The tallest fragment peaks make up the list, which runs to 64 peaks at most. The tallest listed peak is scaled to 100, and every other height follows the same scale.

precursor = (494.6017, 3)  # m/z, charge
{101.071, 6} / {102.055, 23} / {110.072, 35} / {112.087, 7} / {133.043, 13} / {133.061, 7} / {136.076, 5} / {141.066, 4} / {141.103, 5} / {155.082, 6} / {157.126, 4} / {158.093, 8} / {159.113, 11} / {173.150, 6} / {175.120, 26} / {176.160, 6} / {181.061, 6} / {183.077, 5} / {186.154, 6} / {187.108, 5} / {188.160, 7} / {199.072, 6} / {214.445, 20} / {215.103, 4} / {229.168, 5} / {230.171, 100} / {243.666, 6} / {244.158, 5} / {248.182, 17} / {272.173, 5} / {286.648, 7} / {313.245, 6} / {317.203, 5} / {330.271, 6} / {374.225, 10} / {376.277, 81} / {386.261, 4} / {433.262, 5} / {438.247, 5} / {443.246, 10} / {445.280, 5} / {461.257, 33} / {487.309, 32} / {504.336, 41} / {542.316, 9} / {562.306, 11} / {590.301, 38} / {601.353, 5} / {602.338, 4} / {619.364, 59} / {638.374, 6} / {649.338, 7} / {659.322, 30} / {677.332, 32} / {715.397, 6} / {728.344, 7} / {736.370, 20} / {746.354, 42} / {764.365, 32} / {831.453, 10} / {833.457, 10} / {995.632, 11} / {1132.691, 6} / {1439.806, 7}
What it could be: {"[TMT6plex]-SGSESSVDQK[TMT6plex]": "99%"}
Chemical formula: C55[13C]8H106N14[15N]2O24 | Intensity explained: 67% | Bond coverage: 9 of 9 | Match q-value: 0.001 | Protein match: Serine/arginine repetitive matrix protein 2 (SRRM2, Q9UQ35) | Neutral mass: 1480.783 Da
Explained peaks:
mz,ion
230.171,whole tag
376.277,y1
619.364,y3
746.354,b6-H2O
504.336,y2
590.301,b4
461.257,b3
764.365,b6
677.332,b5
487.309,y2-NH3
659.322,b5-H2O
102.055,imm E
736.370,a6
562.306,a4
159.113,int(SV-CO)
374.225,b2
443.246,b3-H2O
649.338,a5
101.071,imm Q
244.158,y2-NH3++
601.353,y3-H2O
317.203,b1
433.262,a3
187.108,int(SV)
602.338,y3-NH3
215.103,int(VD)

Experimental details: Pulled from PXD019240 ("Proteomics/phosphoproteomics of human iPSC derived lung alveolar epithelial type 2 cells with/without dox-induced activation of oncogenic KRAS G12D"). The sample material stems from Homo sapiens. The sample: strain: iPSC line with NKX2-1 GFP and SFTPC tdTomato reporters; material: iPSC-derived alveolar epithelial type 2 cells; genotype: doxycycline-inducible KRAS G12D in AAVS1; extract: whole proteome; tmt mix: doxycycline vs vehicle. Enzyme used for proteolysis: trypsin. Data were collected on Q Exactive HF-X. These are deconvoluted peaks, so an ion of higher charge, the precursor included, can appear at its 1+ m/z.